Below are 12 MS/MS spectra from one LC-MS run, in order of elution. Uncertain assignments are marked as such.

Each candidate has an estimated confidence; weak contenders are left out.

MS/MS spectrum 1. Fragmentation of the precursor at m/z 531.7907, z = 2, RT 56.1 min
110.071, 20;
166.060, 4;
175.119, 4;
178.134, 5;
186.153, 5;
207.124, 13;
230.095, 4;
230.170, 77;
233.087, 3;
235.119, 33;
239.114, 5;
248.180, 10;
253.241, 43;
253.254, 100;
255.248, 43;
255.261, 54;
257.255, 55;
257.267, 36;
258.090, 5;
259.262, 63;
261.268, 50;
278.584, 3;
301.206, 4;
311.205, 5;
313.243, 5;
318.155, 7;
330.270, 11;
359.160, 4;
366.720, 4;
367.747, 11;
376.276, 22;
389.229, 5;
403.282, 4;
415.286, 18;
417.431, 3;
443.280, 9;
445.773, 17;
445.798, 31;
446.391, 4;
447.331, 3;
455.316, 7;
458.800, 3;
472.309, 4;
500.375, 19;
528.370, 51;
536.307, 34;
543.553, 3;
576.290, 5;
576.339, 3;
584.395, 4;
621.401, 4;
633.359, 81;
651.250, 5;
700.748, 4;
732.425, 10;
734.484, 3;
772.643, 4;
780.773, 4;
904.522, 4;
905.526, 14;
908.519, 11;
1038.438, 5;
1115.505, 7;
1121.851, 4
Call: unknown

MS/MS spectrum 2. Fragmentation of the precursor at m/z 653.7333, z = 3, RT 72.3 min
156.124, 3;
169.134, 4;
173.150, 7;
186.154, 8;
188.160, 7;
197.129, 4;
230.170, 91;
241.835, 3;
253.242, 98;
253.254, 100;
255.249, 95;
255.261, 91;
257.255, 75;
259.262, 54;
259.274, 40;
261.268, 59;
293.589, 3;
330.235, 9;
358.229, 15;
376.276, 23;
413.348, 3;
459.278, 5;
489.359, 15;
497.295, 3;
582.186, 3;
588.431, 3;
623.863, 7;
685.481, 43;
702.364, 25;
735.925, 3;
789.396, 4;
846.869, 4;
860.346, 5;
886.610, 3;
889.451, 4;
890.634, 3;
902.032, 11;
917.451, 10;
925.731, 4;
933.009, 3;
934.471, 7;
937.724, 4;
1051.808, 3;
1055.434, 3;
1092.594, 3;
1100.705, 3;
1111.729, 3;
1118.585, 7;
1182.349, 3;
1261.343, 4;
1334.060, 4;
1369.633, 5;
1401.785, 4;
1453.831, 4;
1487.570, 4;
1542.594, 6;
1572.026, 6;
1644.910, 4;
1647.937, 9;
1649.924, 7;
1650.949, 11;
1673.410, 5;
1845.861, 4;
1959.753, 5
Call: (tmt)-QTQDSQK(tmt)PVIK(tmt)
Conf.: 90%
Formula: C78[13C]12H154N19[15N]3O25 | Calculated monoisotopic mass: 1958.1769 Da | Protein match: Calcium signal-modulating cyclophilin ligand (MGAL_10B079874, A0A8B6GUM9)
Labelled peaks: 376.276: y1 | 489.359: y2 | 588.431: y3 | 685.481: y4 | 358.229: b1 | 459.278: b2 | 702.364: b4 | 789.396: b5 | 917.451: b6 | 735.925: b9^2+ | 330.235: a1 | 230.170: tag ion

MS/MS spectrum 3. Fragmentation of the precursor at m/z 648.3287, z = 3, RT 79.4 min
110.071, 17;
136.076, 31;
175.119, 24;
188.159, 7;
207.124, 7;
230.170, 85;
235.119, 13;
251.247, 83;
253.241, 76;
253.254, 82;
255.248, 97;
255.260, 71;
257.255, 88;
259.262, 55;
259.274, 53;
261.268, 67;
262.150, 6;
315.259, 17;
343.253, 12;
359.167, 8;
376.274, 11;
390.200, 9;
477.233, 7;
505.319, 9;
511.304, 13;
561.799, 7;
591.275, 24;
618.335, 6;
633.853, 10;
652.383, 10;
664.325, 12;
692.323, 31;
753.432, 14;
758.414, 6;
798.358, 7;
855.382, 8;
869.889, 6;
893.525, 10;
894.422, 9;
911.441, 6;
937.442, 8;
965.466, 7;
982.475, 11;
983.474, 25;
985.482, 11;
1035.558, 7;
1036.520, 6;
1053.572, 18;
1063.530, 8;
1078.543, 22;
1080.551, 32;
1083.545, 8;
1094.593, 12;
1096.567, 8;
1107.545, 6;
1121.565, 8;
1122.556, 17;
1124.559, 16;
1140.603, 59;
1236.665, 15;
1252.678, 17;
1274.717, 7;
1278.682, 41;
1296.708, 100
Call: (tmt)-C(cam)SNTYTPHTFEK(tmt)
Conf.: 90%
Formula: C80[13C]8H133N19[15N]2O26S | Calculated monoisotopic mass: 1941.9660 Da | Protein match: Transmembrane protein 59 (MGAL_10B009662, A0A8B6BZN7)
Labelled peaks: 376.274: y1 | 505.319: y2 | 652.383: y3 | 753.432: y4 | 390.200: b1 | 477.233: b2 | 591.275: b3 | 692.323: b4 | 855.382: b5 | 664.325: a4 | 110.071: Imm-H | 136.076: Imm-Y | 230.170: tag ion

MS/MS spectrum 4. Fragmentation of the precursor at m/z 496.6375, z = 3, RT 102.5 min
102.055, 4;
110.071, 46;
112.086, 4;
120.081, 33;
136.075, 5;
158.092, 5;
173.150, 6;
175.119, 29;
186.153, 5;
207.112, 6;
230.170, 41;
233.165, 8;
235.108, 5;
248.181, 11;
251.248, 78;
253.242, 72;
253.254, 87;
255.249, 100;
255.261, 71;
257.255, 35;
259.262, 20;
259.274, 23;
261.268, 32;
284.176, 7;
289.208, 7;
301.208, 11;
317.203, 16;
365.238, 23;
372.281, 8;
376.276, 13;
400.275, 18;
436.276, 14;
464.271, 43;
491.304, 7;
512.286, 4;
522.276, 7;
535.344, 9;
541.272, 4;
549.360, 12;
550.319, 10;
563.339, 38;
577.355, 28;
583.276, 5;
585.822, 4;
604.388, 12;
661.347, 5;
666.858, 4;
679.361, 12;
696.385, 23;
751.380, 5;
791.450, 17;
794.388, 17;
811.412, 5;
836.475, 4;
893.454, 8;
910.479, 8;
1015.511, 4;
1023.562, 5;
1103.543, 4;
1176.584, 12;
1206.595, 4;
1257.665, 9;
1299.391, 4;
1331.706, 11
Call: (tmt)-AVYHALLDK(tmt)
Conf.: 90%
Formula: C64[13C]8H116N14[15N]2O17 | Calculated monoisotopic mass: 1486.8913 Da
Labelled peaks: 376.276: y1 | 491.304: y2 | 604.388: y3 | 301.208: b1 | 400.275: b2 | 563.339: b3 | 372.281: a2 | 535.344: a3 | 110.071: Imm-H | 136.075: Imm-Y | 230.170: tag ion

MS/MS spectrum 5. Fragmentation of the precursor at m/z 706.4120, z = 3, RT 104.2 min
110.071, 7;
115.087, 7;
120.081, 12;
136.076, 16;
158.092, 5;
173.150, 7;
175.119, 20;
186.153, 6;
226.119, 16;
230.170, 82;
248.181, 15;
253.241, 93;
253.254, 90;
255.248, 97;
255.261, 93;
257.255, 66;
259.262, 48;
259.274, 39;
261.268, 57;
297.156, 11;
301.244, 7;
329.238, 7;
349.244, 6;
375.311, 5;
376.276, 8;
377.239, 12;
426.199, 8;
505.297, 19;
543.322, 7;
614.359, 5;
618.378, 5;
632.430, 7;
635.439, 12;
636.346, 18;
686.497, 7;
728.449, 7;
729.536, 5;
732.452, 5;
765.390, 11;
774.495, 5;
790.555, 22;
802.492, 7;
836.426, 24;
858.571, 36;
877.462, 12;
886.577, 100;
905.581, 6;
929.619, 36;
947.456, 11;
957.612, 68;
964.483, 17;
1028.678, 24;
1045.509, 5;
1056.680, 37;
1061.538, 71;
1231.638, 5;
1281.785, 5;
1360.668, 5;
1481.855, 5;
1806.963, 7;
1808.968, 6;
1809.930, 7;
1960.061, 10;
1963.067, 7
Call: (tmt)-VK(tmt)AEAVPQAEFNSLR
Conf.: 99%
Formula: C89[13C]8H159N23[15N]2O27 | Calculated monoisotopic mass: 2116.2046 Da | Protein match: Ribosome-binding protein 1 (MGAL_10B058790, A0A8B6CZE9)
Labelled peaks: 175.119: y1 | 636.346: y5 | 765.390: y6 | 836.426: y7 | 964.483: y8 | 1061.538: y9 | 1231.638: y11 | 329.238: b1 | 686.497: b2 | 886.577: b4 | 957.612: b5 | 1056.680: b6 | 1281.785: b8 | 1481.855: b10 | 158.092: y1-NH3 | 947.456: y8-NH3 | 301.244: a1 | 729.536: a3 | 929.619: a5 | 297.156: internal PQA | 426.199: internal PQAE | 120.081: Imm-F | 230.170: tag ion

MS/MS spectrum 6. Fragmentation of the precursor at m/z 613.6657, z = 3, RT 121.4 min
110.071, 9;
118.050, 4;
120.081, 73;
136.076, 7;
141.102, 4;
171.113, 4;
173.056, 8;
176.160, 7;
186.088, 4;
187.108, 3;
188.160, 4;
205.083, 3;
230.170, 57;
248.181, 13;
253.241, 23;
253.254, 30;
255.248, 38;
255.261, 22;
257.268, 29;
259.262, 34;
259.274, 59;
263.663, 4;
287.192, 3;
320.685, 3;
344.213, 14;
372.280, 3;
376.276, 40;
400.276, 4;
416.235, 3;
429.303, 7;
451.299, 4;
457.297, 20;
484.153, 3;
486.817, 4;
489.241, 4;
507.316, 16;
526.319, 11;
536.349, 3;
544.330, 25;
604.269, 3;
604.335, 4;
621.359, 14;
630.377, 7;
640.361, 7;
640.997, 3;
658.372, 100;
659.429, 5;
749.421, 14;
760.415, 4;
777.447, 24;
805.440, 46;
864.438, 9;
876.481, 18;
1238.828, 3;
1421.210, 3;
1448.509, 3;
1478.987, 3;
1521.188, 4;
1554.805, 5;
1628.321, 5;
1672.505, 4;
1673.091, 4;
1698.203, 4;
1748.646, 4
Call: (tmt)-NLSNFAVDGANMK(tmt)
Conf.: 99%
Formula: C74[13C]8H133N19[15N]2O24S | Calculated monoisotopic mass: 1837.9762 Da | Protein match: Uncharacterized protein (MGAL_10B026695, A0A8B6EWP1)
Labelled peaks: 376.276: y1 | 507.316: y2 | 621.359: y3 | 749.421: y5 | 864.438: y6 | 344.213: b1 | 457.297: b2 | 544.330: b3 | 658.372: b4 | 805.440: b5 | 876.481: b6 | 604.335: y3-NH3 | 526.319: b3-H2O | 640.361: b4-H2O | 429.303: a2 | 630.377: a4 | 777.447: a5 | 171.113: internal AV | 173.056: internal DG | 186.088: internal AN | 120.081: Imm-F | 230.170: tag ion

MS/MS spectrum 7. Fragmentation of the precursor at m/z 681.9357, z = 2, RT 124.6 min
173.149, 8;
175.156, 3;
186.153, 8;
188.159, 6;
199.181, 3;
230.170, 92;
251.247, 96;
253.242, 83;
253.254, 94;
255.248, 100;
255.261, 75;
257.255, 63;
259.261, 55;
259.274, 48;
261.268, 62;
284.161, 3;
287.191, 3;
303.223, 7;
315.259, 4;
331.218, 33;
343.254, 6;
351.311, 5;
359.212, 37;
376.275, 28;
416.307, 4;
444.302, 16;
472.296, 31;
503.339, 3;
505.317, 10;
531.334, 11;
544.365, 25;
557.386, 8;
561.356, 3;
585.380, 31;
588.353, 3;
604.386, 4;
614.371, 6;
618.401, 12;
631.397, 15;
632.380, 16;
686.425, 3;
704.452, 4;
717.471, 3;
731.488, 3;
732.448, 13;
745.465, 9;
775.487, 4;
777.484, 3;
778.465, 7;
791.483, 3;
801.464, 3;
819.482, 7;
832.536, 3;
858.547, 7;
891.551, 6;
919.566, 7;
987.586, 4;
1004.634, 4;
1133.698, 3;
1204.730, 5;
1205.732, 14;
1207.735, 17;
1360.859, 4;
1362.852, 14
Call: (tmt)-TLSTILEK(tmt)
Conf.: 90%
Formula: C56[13C]8H113N11[15N]2O18 | Calculated monoisotopic mass: 1361.8536 Da | Protein match: Uncharacterized protein (MGAL_10B085410, A0A8B6G8K2)
Labelled peaks: 376.275: y1 | 505.317: y2 | 618.401: y3 | 731.488: y4 | 832.536: y5 | 919.566: y6 | 331.218: b1 | 444.302: b2 | 531.334: b3 | 632.380: b4 | 745.465: b5 | 858.547: b6 | 987.586: b7 | 614.371: b4-H2O | 303.223: a1 | 416.307: a2 | 503.339: a3 | 604.386: a4 | 717.471: a5 | 1362.852: precursor | 230.170: tag ion
Likely co-fragmented peptide: (tmt)-ELLFSPAK(tmt) (2+, m/z 681.92): 472.296: b2 | 544.365: y3 | 585.380: b3 | 631.397: y4 | 732.448: b4 | 778.465: y5 | 819.482: b5 | 891.551: y6 | 1004.634: y7

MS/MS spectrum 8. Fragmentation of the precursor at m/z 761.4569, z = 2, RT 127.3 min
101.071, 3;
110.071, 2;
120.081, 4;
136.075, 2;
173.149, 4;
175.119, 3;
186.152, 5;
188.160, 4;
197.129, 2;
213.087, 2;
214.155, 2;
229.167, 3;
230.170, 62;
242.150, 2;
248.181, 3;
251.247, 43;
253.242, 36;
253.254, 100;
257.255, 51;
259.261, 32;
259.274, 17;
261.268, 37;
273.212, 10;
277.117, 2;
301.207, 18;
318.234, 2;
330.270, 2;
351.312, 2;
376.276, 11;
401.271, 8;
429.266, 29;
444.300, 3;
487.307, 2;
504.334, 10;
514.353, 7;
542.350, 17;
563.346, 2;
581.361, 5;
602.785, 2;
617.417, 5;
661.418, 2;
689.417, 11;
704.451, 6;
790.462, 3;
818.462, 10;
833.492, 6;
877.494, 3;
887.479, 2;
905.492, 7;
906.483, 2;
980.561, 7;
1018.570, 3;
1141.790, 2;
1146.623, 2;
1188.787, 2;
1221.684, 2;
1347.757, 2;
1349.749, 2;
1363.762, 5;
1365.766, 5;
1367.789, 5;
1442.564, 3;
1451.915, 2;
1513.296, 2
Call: (tmt)-AQLFESLQK(tmt)
Conf.: 99%
Formula: C64[13C]8H118N14[15N]2O19 | Calculated monoisotopic mass: 1520.8968 Da | Protein match: Adenylyl cyclase-associated protein (MGAL_10B040903, A0A8B6D2D4)
Labelled peaks: 376.276: y1 | 504.334: y2 | 617.417: y3 | 704.451: y4 | 833.492: y5 | 980.561: y6 | 301.207: b1 | 429.266: b2 | 542.350: b3 | 689.417: b4 | 818.462: b5 | 905.492: b6 | 1018.570: b7 | 487.307: y2-NH3 | 887.479: b6-H2O | 273.212: a1 | 401.271: a2 | 514.353: a3 | 790.462: a5 | 877.494: a6 | 101.071: Imm-Q | 120.081: Imm-F | 230.170: tag ion

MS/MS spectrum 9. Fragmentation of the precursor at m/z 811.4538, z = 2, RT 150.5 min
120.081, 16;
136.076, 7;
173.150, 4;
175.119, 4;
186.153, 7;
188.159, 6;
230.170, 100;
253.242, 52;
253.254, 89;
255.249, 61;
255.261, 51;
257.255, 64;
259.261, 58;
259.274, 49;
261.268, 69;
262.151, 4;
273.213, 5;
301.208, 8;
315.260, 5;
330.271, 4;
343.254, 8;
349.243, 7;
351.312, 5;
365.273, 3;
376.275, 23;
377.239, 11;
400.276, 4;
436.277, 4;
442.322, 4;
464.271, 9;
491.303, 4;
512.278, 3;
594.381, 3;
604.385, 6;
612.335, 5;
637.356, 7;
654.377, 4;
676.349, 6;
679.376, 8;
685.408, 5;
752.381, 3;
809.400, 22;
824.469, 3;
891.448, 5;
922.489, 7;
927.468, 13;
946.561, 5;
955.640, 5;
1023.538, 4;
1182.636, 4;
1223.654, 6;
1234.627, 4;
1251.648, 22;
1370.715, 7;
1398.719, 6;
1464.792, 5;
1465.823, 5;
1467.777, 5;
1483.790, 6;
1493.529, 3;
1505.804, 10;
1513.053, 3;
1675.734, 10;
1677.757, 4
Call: (tmt)-FSPDGWVLDK(tmt)
Conf.: 90%
Formula: C71[13C]8H118N14[15N]2O20 | Calculated monoisotopic mass: 1620.8917 Da | Protein match: Dynein heavy chain, axonemal (MGAL_10B063052, A0A8B6HBF9)
Labelled peaks: 376.275: y1 | 491.303: y2 | 604.385: y3 | 946.561: y6 | 377.239: b1 | 464.271: b2 | 676.349: b4 | 349.243: a1 | 436.277: a2 | 120.081: Imm-F | 230.170: tag ion

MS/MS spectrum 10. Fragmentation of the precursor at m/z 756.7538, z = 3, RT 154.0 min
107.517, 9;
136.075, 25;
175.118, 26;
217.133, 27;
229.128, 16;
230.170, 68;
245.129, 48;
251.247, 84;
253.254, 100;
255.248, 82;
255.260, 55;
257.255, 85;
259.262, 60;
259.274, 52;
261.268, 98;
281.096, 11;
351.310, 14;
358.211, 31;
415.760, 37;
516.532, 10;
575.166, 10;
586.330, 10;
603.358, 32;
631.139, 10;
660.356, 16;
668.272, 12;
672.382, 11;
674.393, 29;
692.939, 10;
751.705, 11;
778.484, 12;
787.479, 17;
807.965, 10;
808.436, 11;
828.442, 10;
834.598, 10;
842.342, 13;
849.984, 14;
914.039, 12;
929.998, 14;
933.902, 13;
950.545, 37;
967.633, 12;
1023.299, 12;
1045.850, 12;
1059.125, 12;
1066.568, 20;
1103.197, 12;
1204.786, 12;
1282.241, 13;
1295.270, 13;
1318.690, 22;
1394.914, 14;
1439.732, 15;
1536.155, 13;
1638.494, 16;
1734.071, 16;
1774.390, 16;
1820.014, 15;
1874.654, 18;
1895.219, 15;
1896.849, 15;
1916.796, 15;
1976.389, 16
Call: (tmt)-K(tmt)QDMEIDYLAPFIAR
Conf.: 90%
Formula: C98[13C]8H168N22[15N]2O28S | Calculated monoisotopic mass: 2267.2390 Da | Protein match: Uncharacterized protein (MGAL_10B005756, A0A8B6H8R6)
Labelled peaks: 175.118: y1 | 603.358: y5 | 674.393: y6 | 787.479: y7 | 950.545: y8 | 415.760: b3^2+ | 1318.690: b7 | 229.128: y2-NH3 | 586.330: y5-NH3 | 136.075: Imm-Y | 230.170: tag ion

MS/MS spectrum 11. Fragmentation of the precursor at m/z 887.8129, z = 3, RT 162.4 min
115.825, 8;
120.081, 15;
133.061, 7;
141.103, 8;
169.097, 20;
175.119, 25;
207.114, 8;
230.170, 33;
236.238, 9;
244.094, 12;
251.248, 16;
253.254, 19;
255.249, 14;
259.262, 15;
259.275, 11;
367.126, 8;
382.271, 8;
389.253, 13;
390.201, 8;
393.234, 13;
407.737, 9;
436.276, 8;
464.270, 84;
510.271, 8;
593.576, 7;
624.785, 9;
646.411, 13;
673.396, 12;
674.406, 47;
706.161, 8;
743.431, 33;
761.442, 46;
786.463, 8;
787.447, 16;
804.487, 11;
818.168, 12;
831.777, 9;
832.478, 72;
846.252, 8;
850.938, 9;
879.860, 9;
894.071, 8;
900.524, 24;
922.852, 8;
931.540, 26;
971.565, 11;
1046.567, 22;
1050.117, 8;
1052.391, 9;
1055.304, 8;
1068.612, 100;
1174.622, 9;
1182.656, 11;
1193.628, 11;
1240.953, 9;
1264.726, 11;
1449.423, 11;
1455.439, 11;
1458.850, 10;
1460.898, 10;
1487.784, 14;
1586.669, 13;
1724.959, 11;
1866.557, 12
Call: (tmt)-YAPISAVDQASFNPALNNAVTLR
Conf.: 99%
Formula: C116[13C]4H190N31[15N]O36 | Calculated monoisotopic mass: 2660.4125 Da | Protein match: Hemicentin (MGAL_10B047027, A0A8B6FU41)
Labelled peaks: 175.119: y1 | 389.253: y3 | 673.396: y6 | 787.447: y7 | 900.524: y8 | 971.565: y9 | 1068.612: y10 | 1182.656: y11 | 1487.784: y14 | 393.234: b1 | 464.270: b2 | 674.406: b4 | 761.442: b5 | 832.478: b6 | 931.540: b7 | 1046.567: b8 | 1174.622: b9 | 743.431: b5-H2O | 436.276: a2 | 646.411: a4 | 141.103: internal AP-CO | 169.097: internal AP | 244.094: internal DQ | 120.081: Imm-F | 230.170: tag ion

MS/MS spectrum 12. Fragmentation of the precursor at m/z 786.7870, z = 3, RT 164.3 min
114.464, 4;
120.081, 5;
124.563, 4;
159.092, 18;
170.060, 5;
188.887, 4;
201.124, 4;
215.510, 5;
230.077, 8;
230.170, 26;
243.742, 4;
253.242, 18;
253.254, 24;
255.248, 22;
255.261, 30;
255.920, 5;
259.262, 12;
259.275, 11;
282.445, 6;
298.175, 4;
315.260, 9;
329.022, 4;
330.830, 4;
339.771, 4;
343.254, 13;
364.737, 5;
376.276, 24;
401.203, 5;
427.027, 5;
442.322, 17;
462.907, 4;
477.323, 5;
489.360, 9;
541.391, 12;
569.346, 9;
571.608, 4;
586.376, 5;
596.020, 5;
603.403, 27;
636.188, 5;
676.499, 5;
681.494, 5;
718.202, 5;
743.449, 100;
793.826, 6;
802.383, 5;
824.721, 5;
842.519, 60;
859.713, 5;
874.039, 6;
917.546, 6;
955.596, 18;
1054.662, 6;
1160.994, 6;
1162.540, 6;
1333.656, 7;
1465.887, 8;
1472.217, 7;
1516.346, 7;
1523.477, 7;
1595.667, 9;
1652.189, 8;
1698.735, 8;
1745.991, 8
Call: (tmt)-LVVSDVIVNDGTWQNIK(tmt)
Conf.: 99%
Formula: C101[13C]8H178N24[15N]2O31 | Calculated monoisotopic mass: 2357.3360 Da | Protein match: Neurexin (MGAL_10B038868, A0A8B6DK71)
Labelled peaks: 376.276: y1 | 489.360: y2 | 603.403: y3 | 917.546: y5 | 343.254: b1 | 442.322: b2 | 541.391: b3 | 743.449: b5 | 842.519: b6 | 955.596: b7 | 1054.662: b8 | 586.376: y3-NH3 | 315.260: a1 | 230.077: internal ND | 401.203: internal VVSD | 159.092: Imm-W | 230.170: tag ion

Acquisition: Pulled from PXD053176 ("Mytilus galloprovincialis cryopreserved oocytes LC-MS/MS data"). Sample species: Mytilus galloprovincialis. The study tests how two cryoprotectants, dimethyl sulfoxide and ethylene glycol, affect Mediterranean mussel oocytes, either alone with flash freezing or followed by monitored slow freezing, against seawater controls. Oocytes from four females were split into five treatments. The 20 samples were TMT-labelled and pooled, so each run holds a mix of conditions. Sample details: material: oocytes; multiplexed conditions: seawater control, DMSO 1.5 M, ethylene glycol 1.5 M, each cryoprotectant with flash freezing or monitored slow freezing; fraction: 6. The peptides result from digestion with trypsin. Acquisition was done on LTQ Orbitrap Elite.